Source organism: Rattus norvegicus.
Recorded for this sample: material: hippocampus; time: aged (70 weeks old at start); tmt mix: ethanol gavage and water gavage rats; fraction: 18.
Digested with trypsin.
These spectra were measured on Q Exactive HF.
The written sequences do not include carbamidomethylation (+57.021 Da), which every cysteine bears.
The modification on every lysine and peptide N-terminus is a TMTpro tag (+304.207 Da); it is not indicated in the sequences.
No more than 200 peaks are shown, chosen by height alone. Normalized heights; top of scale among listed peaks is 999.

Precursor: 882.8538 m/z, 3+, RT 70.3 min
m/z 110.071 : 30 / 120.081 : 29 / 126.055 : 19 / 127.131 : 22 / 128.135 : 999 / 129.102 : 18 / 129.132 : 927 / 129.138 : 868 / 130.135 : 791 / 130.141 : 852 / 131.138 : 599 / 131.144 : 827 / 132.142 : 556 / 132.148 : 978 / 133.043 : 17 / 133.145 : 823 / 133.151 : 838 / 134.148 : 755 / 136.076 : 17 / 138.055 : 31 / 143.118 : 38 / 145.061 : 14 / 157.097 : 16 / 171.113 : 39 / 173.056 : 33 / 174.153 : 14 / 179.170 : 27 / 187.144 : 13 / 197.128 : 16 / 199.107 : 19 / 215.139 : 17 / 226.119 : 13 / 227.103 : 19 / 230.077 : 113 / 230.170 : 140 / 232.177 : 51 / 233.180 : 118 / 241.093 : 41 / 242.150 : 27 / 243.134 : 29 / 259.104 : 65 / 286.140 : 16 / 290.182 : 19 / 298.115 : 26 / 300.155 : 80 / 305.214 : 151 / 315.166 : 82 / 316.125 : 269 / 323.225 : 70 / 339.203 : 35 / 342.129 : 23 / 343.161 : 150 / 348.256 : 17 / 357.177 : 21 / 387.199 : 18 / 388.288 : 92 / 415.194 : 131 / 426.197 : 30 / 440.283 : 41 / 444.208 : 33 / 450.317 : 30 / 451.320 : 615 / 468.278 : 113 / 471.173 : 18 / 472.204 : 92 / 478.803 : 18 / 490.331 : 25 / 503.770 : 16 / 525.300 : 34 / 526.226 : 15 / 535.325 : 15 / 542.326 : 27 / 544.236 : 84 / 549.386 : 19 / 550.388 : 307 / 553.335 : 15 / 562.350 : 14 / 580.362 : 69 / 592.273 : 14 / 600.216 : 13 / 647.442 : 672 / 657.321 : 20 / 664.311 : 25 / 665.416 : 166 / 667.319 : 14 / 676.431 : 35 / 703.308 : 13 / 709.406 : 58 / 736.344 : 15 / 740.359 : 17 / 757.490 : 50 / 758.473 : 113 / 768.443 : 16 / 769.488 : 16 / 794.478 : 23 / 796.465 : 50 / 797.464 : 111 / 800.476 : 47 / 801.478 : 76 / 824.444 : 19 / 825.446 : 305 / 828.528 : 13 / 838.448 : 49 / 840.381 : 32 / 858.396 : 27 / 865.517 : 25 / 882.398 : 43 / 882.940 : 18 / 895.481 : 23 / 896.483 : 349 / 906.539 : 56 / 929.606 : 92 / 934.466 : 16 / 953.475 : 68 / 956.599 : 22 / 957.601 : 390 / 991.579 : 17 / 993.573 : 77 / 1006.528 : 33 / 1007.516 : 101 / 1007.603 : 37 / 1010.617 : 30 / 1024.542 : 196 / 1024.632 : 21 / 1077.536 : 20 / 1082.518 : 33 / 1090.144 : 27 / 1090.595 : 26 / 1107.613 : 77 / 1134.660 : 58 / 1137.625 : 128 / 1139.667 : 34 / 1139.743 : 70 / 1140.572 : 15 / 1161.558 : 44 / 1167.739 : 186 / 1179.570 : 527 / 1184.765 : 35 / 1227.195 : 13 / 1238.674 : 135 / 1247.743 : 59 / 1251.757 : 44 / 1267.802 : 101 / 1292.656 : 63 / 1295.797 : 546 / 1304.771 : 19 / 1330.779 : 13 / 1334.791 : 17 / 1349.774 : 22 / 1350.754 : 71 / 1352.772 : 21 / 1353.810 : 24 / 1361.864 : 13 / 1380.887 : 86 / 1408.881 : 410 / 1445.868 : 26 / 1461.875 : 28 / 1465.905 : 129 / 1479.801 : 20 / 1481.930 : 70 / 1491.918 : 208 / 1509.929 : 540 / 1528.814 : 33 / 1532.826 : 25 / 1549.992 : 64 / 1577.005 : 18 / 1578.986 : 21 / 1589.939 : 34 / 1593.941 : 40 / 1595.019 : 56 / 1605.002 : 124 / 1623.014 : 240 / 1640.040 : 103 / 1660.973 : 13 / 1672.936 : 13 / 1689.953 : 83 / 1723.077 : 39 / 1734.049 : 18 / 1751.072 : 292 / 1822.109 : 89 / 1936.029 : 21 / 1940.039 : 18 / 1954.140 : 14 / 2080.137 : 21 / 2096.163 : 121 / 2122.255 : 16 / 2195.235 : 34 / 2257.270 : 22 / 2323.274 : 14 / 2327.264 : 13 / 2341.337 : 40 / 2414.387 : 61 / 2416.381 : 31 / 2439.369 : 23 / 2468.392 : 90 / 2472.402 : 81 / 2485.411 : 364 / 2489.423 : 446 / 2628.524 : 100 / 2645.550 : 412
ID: YGKPLQLTLQACDVK (confidence 0.99)
Calculated monoisotopic mass: 2645.5396 Da | Mass error: -0.0 ppm | Matched intensity: 67% | Bonds covered: 13 of 14 | Protein's organism: Rattus norvegicus | Residues whose order the peaks leave open: P4-L5
Peak identities: reporter at 127.13, reporter at 128.14, reporter at 129.13, reporter at 129.14, reporter at 130.14, reporter at 130.14, reporter at 131.14, reporter at 131.14, reporter at 132.14, reporter at 132.15, imm(C(cam)) at 133.04, reporter at 133.15, reporter at 133.15, reporter at 134.15, imm(Y) at 136.08, int(LT-CO) at 187.14, int(LT-H2O) at 197.13, int(LT) at 215.14, int(LQ) at 242.15, intact tag at 305.21, int(PLQ) at 339.20, a1+ at 440.28, y1+ at 451.32, b1+ at 468.28, int(GK) at 490.33, y6-H2O++ at 503.77, b2+ at 525.30, y2+ at 550.39, int(PLQLT) at 553.34, y3+ at 665.42, y4+ at 825.45, y5+ at 896.48, a3+ at 929.61, b3+ at 957.60, b12++ at 991.58, y6-H2O+ at 1006.53, y6-NH3+ at 1007.52, y6+ at 1024.54, y14++ at 1090.14, y7+ at 1137.63, a5+ at 1139.74, b5+ at 1167.74, y8+ at 1238.67, a6+ at 1267.80, b6+ at 1295.80, a7+ at 1380.89, b7+ at 1408.88, a8+ at 1481.93, b8-H2O+ at 1491.92, b8+ at 1509.93, a9+ at 1595.02, b9-H2O+ at 1605.00, b9+ at 1623.01, y12-NH3+ at 1672.94, y12+ at 1689.95, a10+ at 1723.08, b10-NH3+ at 1734.05, b10+ at 1751.07, b11+ at 1822.11, b13-NH3+ at 2080.14, y13+ at 2122.26